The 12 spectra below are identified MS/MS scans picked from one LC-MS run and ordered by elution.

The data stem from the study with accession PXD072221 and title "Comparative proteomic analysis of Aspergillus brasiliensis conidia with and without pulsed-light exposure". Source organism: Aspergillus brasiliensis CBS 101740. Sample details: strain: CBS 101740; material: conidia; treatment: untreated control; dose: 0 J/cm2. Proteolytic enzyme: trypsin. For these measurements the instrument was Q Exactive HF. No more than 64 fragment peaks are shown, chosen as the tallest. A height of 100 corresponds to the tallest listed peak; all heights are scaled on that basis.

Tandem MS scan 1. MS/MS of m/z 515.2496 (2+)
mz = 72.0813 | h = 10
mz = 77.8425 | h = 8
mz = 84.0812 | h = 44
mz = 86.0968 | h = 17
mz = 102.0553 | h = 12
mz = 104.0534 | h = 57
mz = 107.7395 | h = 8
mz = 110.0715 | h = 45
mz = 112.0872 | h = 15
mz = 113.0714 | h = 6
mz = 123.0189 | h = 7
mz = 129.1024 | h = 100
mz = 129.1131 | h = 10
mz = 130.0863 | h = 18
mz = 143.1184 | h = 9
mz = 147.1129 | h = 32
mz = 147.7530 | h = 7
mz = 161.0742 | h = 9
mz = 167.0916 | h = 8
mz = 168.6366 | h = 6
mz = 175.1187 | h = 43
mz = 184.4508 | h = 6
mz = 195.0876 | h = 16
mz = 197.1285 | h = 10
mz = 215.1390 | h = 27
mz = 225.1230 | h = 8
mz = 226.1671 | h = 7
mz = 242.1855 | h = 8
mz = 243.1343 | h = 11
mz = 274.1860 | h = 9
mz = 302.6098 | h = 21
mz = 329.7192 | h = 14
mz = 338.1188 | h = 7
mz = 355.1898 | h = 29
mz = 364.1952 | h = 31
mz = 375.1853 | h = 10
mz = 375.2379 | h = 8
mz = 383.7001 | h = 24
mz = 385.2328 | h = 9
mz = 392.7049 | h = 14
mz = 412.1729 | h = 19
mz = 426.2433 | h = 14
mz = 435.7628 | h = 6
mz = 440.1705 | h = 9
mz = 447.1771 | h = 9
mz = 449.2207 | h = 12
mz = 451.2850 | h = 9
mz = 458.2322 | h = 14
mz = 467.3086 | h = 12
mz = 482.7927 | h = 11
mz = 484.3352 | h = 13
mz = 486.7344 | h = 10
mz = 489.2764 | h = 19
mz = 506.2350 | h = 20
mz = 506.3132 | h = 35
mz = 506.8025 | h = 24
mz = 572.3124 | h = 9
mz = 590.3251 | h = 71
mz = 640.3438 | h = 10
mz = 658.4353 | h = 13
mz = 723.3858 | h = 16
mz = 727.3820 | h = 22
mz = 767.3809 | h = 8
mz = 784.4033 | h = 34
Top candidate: GGMGHTNTVR - 99%
Intensity explained: 46%
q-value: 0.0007
Organism: Aspergillus brasiliensis
Residues the ladder does not order: G2-M3
Peaks accounted for: 72.0813 imm. V; 104.0534 imm. M; 110.0715 imm. H; 112.0872 imm. R-NH3; 129.1131 imm. R; 167.0916 internal GH-CO; 175.1187 y1; 195.0876 internal GH; 274.1860 y2; 355.1898 y6-H2O^2; 364.1952 y6^2; 375.2379 y3; 383.7001 y7-H2O^2; 392.7049 y7^2; 412.1729 a5; 440.1705 b5; 449.2207 y8-H2O^2; 486.7344 y9^2; 489.2764 y4; 572.3124 y5-H2O; 590.3251 y5; 727.3820 y6; 767.3809 y7-NH3; 784.4033 y7

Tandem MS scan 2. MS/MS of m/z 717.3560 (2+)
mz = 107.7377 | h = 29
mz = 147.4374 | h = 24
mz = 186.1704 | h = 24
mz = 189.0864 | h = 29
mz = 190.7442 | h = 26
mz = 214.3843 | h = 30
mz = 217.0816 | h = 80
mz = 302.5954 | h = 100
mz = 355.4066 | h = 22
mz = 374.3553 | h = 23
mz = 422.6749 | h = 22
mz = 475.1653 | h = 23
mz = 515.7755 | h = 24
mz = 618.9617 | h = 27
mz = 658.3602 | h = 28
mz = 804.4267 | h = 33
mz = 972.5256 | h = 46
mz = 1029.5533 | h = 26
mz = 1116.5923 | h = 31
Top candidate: SETSGPAFEQRPK - 90%
Intensity explained: 38%
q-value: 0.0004
Organism: Aspergillus brasiliensis
Residues the ladder does not order: S1-E2, P6-A7, F8-K13
Peaks accounted for: 189.0864 a2; 217.0816 b2; 804.4267 y6; 972.5256 y8; 1029.5533 y9; 1116.5923 y10

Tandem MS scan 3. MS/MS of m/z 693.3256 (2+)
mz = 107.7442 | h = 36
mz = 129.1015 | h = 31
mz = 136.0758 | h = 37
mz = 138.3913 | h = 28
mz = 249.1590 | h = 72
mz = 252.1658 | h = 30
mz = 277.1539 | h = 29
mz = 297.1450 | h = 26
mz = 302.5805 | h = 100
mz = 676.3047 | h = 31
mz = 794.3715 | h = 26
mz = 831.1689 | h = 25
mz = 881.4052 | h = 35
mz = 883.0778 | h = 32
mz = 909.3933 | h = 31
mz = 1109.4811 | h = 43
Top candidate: YINNSTPGNSYR - 90%
Intensity explained: 45%
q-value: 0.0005
Organism: Aspergillus brasiliensis
Residues the ladder does not order: Y1-I2, T6-R12
Peaks accounted for: 136.0758 imm. Y; 249.1590 a2; 277.1539 b2; 676.3047 b6-NH3; 794.3715 y7; 881.4052 y8; 1109.4811 y10

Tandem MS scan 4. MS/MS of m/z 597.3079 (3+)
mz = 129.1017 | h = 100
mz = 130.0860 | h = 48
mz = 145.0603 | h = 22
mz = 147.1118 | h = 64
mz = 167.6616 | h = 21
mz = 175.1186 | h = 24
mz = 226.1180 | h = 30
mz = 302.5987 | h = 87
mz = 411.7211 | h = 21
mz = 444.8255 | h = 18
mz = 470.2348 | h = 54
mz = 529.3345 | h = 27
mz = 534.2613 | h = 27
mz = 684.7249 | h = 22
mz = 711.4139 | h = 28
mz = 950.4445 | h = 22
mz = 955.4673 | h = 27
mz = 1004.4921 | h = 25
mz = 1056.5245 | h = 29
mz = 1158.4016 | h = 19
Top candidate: SGNKFSLTDELKGHEK - 99%
Intensity explained: 62%
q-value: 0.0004
Organism: Aspergillus brasiliensis
Residues the ladder does not order: S1-G2, N3-F5, S6-L7, L11-K12, G13-E15
Peaks accounted for: 129.1017 y1-H2O; 130.0860 y1-NH3; 145.0603 b2; 147.1118 y1; 411.7211 y7-H2O^2; 470.2348 y4; 534.2613 b5; 711.4139 y6; 950.4445 b9; 955.4673 y8; 1056.5245 y9

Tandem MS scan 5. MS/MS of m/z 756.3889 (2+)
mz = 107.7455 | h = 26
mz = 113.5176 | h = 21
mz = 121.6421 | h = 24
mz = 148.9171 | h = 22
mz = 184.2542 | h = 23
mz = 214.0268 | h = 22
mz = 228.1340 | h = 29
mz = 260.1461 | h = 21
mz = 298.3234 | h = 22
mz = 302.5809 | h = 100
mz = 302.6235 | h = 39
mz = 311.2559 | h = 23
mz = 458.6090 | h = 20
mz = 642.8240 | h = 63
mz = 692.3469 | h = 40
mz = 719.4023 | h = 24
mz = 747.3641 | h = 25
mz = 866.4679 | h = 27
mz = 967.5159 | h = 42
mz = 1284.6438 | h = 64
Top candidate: GAVSTETFKEVSTR - 90%
Intensity explained: 43%
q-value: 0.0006
Organism: Aspergillus brasiliensis
Residues the ladder does not order: G1-A2, S4-E6, K9-R14
Peaks accounted for: 228.1340 b3; 642.8240 y11^2; 692.3469 y12^2; 719.4023 y6; 866.4679 y7; 967.5159 y8; 1284.6438 y11

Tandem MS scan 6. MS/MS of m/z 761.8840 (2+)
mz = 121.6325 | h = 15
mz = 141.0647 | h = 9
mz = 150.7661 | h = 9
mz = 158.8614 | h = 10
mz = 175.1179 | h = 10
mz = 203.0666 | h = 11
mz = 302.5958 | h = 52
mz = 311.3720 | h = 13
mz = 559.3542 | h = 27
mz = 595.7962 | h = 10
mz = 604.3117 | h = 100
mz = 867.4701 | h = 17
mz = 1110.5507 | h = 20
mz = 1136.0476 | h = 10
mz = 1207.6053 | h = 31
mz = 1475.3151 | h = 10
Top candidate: SDLPGGESNAHGLLR - 90%
Intensity explained: 56%
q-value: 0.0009
Organism: Aspergillus brasiliensis
Residues the ladder does not order: S1-D2, G5-E7, S8-L14
Peaks accounted for: 175.1179 y1; 203.0666 b2; 595.7962 y12-NH3^2; 604.3117 y12^2; 867.4701 y8; 1110.5507 y11; 1207.6053 y12

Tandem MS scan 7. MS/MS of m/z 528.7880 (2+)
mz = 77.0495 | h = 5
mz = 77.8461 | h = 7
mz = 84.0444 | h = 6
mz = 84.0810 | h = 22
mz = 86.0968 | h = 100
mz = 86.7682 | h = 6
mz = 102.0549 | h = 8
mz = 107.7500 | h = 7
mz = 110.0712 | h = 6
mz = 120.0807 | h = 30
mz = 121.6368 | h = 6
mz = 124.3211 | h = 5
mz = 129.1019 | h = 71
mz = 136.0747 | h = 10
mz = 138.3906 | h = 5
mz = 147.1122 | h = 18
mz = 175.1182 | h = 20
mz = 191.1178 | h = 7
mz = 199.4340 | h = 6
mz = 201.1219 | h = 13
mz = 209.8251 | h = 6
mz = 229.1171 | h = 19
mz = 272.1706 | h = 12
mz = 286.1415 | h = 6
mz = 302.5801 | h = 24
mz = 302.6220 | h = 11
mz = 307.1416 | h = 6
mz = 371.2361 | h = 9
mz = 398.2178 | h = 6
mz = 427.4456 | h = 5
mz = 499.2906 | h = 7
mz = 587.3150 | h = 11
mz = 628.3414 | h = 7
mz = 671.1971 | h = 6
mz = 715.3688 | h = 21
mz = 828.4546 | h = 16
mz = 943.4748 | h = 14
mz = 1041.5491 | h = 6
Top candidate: IDLSEQPVR - 99%
Intensity explained: 44%
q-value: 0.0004
Organism: Aspergillus brasiliensis
Residues the ladder does not order: P7-V8
Peaks accounted for: 84.0444 imm. E-H2O; 86.0968 imm. L/I; 102.0549 imm. E; 175.1182 y1; 201.1219 a2; 229.1171 b2; 371.2361 y3; 499.2906 y4; 628.3414 y5; 715.3688 y6; 828.4546 y7; 943.4748 y8

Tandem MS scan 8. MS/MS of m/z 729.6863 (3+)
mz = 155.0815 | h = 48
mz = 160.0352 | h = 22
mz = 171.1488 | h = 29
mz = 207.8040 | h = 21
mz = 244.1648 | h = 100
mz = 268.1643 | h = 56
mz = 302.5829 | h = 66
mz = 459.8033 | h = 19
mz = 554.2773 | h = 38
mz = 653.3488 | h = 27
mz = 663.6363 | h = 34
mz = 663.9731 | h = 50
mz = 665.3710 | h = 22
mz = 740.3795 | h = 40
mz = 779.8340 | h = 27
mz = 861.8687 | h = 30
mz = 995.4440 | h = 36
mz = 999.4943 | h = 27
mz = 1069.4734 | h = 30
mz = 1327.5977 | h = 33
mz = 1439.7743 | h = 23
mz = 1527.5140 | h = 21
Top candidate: VVPGLYAC[Carbamidomethyl]GEAAC[Carbamidomethyl]VSVHGANR - 90%
Intensity explained: 45%
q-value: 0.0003
Organism: Aspergillus brasiliensis
Residues the ladder does not order: P3-Y6, A7-C8, G9-A12, C13-V14, H17-R21
Peaks accounted for: 171.1488 a2; 268.1643 internal PGL; 554.2773 y5; 653.3488 y6; 663.6363 y19^3; 663.9731 y19^3 13C; 740.3795 y7; 779.8340 y15^2; 999.4943 y9; 1327.5977 y13

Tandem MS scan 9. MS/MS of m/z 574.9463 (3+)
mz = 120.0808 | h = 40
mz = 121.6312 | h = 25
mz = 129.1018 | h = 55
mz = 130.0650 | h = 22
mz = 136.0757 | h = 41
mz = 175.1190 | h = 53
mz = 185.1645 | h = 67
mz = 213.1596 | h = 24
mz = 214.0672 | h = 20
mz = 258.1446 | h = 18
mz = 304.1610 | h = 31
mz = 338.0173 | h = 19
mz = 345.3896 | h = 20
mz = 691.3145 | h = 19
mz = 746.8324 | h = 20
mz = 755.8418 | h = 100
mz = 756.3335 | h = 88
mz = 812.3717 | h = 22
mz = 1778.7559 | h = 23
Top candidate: VIEAGRYEWWEER - 90%
Intensity explained: 53%
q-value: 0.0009
Organism: Aspergillus brasiliensis
Residues the ladder does not order: A4-E11
Peaks accounted for: 136.0757 imm. Y; 175.1190 y1; 185.1645 a2; 213.1596 b2; 304.1610 y2; 691.3145 y10^2; 746.8324 y11-H2O^2; 755.8418 y11^2; 812.3717 y12^2

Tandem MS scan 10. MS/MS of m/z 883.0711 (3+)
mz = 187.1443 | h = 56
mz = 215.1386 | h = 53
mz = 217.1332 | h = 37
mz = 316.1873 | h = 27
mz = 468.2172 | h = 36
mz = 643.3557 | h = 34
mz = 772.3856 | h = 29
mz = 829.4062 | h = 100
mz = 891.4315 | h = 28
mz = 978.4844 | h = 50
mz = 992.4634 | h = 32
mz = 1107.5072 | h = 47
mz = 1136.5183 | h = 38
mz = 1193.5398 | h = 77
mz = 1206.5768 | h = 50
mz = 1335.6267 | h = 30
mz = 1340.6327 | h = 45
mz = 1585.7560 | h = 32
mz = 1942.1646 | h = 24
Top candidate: SANAAAASSSTGSPFFGGSYGENSGPIR - 90%
Intensity explained: 38%
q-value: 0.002
Organism: Aspergillus brasiliensis
Residues the ladder does not order: S1-F16, G18-S19, E22-R28
Peaks accounted for: 468.2172 b6-H2O; 772.3856 y7; 829.4062 y8; 992.4634 y9; 1136.5183 y11; 1193.5398 y12

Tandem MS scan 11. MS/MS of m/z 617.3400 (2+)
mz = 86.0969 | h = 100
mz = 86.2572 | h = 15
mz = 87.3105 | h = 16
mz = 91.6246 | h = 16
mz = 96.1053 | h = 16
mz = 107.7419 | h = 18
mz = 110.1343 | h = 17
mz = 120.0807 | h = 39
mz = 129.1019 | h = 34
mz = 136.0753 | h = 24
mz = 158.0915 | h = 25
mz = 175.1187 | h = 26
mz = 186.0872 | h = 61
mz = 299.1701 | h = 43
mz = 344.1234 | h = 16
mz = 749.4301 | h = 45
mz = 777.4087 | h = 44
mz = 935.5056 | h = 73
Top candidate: NAIWYGLLQR - 90%
Intensity explained: 63%
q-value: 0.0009
Organism: Aspergillus brasiliensis
Residues the ladder does not order: N1-A2, Y5-Q9
Peaks accounted for: 86.0969 imm. L/I; 136.0753 imm. Y; 158.0915 a2; 175.1187 y1; 186.0872 b2; 299.1701 b3; 749.4301 y6; 935.5056 y7

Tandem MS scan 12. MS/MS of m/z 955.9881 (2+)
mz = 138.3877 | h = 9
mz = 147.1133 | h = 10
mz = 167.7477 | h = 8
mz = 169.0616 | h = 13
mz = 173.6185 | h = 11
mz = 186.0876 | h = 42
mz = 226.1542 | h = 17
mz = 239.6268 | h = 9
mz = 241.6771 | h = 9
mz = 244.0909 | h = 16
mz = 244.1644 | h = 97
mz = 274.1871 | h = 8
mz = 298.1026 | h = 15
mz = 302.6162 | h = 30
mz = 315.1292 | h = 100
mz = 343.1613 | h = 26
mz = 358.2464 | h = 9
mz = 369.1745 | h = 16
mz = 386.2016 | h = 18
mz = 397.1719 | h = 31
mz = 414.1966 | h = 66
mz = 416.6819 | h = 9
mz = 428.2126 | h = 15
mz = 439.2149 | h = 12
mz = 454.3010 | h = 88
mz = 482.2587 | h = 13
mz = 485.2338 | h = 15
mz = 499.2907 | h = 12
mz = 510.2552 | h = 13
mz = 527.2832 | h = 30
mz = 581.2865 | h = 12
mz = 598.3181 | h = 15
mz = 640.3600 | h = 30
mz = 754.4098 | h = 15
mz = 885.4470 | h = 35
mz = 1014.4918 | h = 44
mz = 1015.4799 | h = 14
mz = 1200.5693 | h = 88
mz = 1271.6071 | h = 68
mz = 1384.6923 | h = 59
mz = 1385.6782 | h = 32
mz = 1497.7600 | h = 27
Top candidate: ANEVILAWEMNGEPLPK - 99%
Intensity explained: 79%
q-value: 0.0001
Organism: Aspergillus brasiliensis
Residues the ladder does not order: A1-N2, G12-E13, P14-L15
Peaks accounted for: 147.1133 y1; 169.0616 b2-NH3; 186.0876 b2; 226.1542 y2-H2O; 244.0909 internal NE; 244.1644 y2; 298.1026 b3-NH3; 315.1292 b3; 343.1613 internal NEV; 386.2016 a4; 397.1719 b4-NH3; 414.1966 b4; 454.3010 y4; 510.2552 b5-NH3; 527.2832 b5; 640.3600 b6; 754.4098 y7; 885.4470 y8; 1014.4918 y9; 1200.5693 y10; 1271.6071 b11; 1384.6923 y12; 1497.7600 y13